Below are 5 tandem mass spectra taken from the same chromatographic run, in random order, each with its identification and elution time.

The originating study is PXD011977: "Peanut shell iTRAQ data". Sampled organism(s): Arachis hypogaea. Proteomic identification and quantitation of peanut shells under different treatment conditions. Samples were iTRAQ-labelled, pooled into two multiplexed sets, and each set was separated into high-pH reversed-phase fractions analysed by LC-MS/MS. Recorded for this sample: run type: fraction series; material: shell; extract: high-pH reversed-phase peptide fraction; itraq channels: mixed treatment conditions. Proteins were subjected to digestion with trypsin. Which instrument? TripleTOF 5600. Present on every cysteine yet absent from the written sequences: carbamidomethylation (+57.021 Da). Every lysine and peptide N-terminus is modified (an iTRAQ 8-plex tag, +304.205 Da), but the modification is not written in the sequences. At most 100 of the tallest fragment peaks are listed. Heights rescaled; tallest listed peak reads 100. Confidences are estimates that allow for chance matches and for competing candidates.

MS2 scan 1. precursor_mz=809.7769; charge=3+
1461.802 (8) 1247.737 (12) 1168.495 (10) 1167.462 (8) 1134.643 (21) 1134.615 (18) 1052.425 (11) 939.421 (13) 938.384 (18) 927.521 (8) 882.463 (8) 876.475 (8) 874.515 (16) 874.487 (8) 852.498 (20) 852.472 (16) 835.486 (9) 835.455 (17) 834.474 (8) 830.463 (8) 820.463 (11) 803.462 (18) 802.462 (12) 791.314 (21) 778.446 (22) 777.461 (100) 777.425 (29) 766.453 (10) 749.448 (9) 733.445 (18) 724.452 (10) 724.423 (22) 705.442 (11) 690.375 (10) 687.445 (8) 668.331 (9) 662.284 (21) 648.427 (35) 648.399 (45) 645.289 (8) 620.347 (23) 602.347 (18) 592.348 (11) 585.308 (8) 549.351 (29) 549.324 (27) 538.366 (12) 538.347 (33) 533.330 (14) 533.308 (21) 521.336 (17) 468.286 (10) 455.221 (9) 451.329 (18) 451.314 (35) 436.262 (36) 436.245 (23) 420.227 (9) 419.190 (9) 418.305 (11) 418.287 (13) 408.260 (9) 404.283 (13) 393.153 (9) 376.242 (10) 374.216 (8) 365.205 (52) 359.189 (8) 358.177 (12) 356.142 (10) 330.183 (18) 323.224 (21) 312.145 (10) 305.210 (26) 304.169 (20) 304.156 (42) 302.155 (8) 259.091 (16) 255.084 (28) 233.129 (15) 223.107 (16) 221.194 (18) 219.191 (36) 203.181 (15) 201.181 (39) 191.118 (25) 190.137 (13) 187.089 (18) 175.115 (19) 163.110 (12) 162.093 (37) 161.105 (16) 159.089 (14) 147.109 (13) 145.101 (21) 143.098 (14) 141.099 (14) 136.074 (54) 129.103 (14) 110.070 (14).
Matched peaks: immonium Y = 136.074, immonium W = 159.089, intact tag = 305.210, a1 = 408.260, b1 = 436.245, y1 = 451.314, a2 = 521.336, y2 = 538.347, b2 = 549.324, b3 = 648.399, y3 = 724.423, a4 = 749.448, y10 2+ = 777.425, b4 = 777.461, y4-H2O = 834.474, y4-NH3 = 835.455, y4 = 852.498, b5 = 874.515, b7 = 1134.615
Suggested sequence: MLVEPPYINTIQWSK
How sure: 99%
Recorded at 42.9 min

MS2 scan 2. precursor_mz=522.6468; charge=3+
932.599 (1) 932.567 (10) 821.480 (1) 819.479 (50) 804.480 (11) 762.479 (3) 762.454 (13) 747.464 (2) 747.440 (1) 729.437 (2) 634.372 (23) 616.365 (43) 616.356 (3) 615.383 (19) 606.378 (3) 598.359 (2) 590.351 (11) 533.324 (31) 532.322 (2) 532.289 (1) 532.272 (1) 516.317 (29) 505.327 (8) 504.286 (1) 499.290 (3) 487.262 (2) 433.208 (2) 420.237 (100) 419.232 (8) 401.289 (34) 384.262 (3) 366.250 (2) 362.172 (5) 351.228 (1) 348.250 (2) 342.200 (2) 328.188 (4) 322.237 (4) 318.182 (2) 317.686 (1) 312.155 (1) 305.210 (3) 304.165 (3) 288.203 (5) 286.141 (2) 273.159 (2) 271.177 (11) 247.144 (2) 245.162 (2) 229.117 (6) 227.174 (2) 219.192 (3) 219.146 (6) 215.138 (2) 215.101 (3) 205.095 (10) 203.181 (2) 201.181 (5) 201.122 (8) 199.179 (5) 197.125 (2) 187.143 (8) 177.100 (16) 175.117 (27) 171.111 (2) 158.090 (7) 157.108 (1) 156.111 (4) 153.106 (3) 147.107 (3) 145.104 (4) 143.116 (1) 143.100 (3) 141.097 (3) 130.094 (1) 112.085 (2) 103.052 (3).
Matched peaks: y1-H2O = 157.108, y1-NH3 = 158.090, y1 = 175.117, IT-CO internal = 187.143, DL-CO internal = 201.122, IT internal = 215.138, LL internal = 227.174, DL internal = 229.117, FV internal = 247.144, y2-NH3 = 271.177, y2 = 288.203, GFV internal = 304.165, LGF internal = 318.182, VDL internal = 328.188, FVD internal = 362.172, y3-NH3 = 384.262, y3 = 401.289, TLGF internal = 419.232, b1 = 420.237, y4-NH3 = 499.290, a2 = 505.327, y4 = 516.317, b2 = 533.324, y5-NH3 = 598.359, a3 = 606.378, y5 = 615.383, b3-H2O = 616.365, b3 = 634.372, b4-H2O = 729.437, b4 = 747.464, y6 = 762.454, b5 = 804.480, y7 = 819.479, y8 = 932.567
Suggested sequence: DITLGFVDLLR
How sure: 99%
Recorded at 53.6 min

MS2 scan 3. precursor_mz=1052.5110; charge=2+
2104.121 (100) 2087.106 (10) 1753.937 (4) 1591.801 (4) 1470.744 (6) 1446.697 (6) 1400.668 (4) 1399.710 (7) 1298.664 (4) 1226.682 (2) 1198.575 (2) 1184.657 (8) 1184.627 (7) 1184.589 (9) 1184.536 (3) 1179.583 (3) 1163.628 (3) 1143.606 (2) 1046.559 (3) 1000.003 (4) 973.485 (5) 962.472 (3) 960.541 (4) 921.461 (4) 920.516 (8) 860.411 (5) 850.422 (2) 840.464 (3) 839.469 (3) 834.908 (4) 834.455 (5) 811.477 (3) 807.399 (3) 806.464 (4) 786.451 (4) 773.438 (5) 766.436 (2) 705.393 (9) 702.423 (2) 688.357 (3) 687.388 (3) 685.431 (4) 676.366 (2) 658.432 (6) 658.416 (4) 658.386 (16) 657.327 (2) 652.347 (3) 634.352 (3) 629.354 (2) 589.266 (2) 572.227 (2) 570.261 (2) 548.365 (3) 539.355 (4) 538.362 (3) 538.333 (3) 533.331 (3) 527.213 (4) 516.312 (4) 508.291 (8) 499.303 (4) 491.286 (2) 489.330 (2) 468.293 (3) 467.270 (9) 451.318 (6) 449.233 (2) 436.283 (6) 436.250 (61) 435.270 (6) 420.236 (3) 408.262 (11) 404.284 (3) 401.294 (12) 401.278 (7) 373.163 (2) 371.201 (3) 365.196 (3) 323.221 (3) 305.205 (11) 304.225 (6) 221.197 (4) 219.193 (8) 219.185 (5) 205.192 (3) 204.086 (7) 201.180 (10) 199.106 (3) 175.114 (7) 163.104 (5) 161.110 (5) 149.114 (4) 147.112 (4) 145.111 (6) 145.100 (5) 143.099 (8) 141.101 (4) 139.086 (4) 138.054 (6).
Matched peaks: y3 = 401.294, a1 = 408.262, b1 = 436.250, y4 = 516.312, b3 = 634.352, y6 = 658.386, b4-H2O = 687.388, b4 = 705.393, y16 2+ = 834.908, y9 = 973.485, y11 = 1184.589, b11 = 1446.697, y14 = 1470.744
Suggested sequence: MPTATNPNAEDAADLLR
How sure: 99%
Recorded at 25.3 min

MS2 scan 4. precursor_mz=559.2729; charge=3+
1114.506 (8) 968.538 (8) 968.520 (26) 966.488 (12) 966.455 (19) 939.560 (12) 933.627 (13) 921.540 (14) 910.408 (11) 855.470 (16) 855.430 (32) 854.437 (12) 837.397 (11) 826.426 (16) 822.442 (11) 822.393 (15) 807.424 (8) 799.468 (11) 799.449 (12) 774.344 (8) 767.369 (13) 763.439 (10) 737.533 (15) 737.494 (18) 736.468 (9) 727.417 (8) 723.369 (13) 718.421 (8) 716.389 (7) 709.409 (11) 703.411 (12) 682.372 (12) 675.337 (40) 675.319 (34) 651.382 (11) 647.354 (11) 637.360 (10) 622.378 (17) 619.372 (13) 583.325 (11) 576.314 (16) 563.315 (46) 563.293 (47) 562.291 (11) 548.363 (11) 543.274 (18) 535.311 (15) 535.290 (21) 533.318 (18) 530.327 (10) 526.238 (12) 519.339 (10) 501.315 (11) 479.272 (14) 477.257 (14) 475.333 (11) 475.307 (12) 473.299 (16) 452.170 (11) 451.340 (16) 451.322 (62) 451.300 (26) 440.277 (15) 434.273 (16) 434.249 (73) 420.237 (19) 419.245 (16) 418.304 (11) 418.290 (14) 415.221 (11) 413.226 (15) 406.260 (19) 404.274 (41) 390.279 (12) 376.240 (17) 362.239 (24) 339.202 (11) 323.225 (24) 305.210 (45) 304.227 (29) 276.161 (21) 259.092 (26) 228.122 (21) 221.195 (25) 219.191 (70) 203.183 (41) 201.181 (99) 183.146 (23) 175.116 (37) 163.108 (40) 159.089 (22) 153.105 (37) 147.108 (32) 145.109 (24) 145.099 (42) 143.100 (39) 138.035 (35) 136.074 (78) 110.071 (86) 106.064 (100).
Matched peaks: immonium H = 110.071, y1 = 175.116, y2 = 276.161, intact tag = 305.210, a1 = 406.260, y3 = 413.226, b1 = 434.249, a2 = 535.311, y4-NH3 = 543.274, b2 = 563.293, y5 = 675.319, a3 = 682.372, y6 = 822.393, a5 = 826.426, b5 = 854.437, y8 = 966.455
Suggested sequence: EEFGSFDFHTR
How sure: 99%
Recorded at 21.0 min

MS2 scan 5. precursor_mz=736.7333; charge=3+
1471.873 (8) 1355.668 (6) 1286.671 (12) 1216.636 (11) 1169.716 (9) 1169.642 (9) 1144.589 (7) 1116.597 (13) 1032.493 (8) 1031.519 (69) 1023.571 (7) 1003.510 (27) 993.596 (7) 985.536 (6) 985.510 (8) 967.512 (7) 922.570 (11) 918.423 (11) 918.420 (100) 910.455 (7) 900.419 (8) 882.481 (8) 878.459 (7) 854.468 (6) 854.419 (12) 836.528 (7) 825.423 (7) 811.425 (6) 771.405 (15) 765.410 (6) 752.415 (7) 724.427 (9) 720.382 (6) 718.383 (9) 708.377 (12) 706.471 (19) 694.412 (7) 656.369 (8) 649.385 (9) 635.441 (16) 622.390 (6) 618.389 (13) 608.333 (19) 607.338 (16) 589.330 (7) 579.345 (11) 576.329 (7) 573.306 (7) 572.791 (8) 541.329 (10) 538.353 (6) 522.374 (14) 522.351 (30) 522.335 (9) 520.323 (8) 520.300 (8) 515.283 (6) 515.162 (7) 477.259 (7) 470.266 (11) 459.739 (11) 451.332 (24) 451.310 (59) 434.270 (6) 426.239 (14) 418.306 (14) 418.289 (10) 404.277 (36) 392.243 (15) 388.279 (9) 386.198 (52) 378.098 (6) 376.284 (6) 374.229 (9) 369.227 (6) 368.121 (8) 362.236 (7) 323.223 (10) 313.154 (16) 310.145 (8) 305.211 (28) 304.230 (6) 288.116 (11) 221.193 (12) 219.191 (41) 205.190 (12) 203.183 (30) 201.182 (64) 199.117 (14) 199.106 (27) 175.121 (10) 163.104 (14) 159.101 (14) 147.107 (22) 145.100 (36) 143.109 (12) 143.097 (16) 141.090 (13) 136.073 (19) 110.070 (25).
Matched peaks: immonium H = 110.070, ASE internal = 288.116, intact tag = 305.211, HDD internal = 368.121, a1 = 376.284, DDM[Oxidation] internal = 378.098, b4 2+ = 386.198, b1 = 404.277, y1 = 451.310, y2 = 522.351, b8 2+ = 608.333, y3 = 635.441, b3 = 656.369, y4 = 706.471, b4 = 771.405, b5-H2O = 900.419, b5 = 918.423, b6-CH4SO = 967.512, y7 = 993.596, a6 = 1003.510, b6 = 1031.519, a7 = 1116.597, b7 = 1144.589, b9 = 1286.671, b10-H2O = 1355.668
Suggested sequence: VHDDM[Oxidation]LLAASEALAK
How sure: 99%
Recorded at 23.9 min